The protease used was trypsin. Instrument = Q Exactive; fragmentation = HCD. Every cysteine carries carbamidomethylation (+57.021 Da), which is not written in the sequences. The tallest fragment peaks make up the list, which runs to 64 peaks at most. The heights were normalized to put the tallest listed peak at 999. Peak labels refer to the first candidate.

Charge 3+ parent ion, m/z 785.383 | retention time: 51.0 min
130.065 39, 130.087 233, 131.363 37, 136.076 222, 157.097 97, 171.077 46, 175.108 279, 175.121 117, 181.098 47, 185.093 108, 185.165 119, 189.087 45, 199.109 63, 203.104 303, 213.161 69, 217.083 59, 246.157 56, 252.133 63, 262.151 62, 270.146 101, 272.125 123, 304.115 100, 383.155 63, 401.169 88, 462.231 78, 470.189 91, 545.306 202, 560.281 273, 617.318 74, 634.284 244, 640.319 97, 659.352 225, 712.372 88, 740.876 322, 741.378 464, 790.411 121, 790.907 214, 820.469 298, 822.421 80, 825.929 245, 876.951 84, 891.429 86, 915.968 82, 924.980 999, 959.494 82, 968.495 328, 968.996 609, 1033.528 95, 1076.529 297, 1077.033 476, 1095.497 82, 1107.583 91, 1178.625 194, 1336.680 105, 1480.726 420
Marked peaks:
ion	m/z
y1	175.121
y4	545.306
y6	820.469
y9	1107.583
y10	1178.625
y12	1336.680
y13++	712.372
y14++	740.876
y15++	790.411
y16++	825.929
y18++	924.980
y19++	968.495
y21++	1076.529
b2	203.104
y18-H2O++	915.968
y19-H2O++	959.494
b2-H2O	185.093
b3-H2O	272.125
b4-H2O	401.169
a2	175.108
internal-VG	157.097
internal-TS-H2O	171.077
internal-PT-H2O	181.098
internal-TS	189.087
internal-PT	199.109
internal-SE	217.083
internal-PTA-H2O	252.133
internal-PTA	270.146
internal-SES	304.115
y14++ isotope	741.378
y15++ isotope	790.907
y19++ isotope	968.996
y21++ isotope	1077.033
Sequence: TTSESPTAVGSGTAATDKFLQER (probable)
PTMs: none | Elemental formula: C98H160N28O39 | Theoretical neutral mass: 2353.1397 Da | Explained intensity: 71% | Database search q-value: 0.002 | Order taken from the database: S3-E4, P6-T7, G12-T13, A15-D17, K18-F19, L20-E22